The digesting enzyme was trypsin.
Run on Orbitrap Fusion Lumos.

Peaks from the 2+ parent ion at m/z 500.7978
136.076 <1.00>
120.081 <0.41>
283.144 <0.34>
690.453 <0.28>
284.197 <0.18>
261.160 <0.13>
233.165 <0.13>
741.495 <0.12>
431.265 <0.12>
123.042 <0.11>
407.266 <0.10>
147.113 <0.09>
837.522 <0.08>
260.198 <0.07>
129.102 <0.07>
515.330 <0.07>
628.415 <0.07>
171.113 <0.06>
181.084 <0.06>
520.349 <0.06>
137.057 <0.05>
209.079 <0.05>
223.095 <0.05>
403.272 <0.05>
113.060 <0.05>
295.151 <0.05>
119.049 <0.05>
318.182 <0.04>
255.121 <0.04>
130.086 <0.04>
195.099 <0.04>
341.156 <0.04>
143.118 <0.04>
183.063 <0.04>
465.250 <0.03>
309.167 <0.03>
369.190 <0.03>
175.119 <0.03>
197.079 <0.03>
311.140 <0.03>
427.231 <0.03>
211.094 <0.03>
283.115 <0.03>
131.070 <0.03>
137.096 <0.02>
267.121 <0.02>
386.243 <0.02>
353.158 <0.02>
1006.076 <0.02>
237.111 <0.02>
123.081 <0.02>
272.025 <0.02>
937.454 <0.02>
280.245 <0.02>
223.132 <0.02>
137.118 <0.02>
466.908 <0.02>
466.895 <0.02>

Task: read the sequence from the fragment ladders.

With m/z 500.7978 and charge 2+, the precursor has a neutral mass of 999.581 Da.

Stepping through the y ions from the C-terminus, beginning from water plus a proton (19.018):
y1 147.113: +128.095 = K
y2 260.198: +113.085 = L/I
y3 407.266: +147.068 = F
y4 520.349: +113.083 = L/I
y6 690.453: +170.104 = possibly A + V, or G + L/I
y7 837.522: +147.069 = F
Remainder from the last y ion to MH+: 163.07 = Y

Result: YF(170.104 Da)LFLK, incomplete where a mass is shown. Leu and Ile weigh the same, so both are written L.

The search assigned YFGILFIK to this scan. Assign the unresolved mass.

170.104: GI, 170.106 by calculation
Total: 999.579 Da calculated, 999.581 Da from the precursor.

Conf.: 99%
Fragment annotation: 136.076 is imm(Y), 120.081 is imm(F), 283.144 is a2, 690.453 is y6, 284.197 is int. GIL, 261.160 is int. LF, 233.165 is int. LF-CO, 431.265 is int. FGIL, 407.266 is y3, 147.113 is y1, 837.522 is y7, 260.198 is y2, 129.102 is y1-H2O, 171.113 is int. GI, 520.349 is y4, 318.182 is int. FGI, 130.086 is y1-NH3, 143.118 is int. GI-CO, 311.140 is b2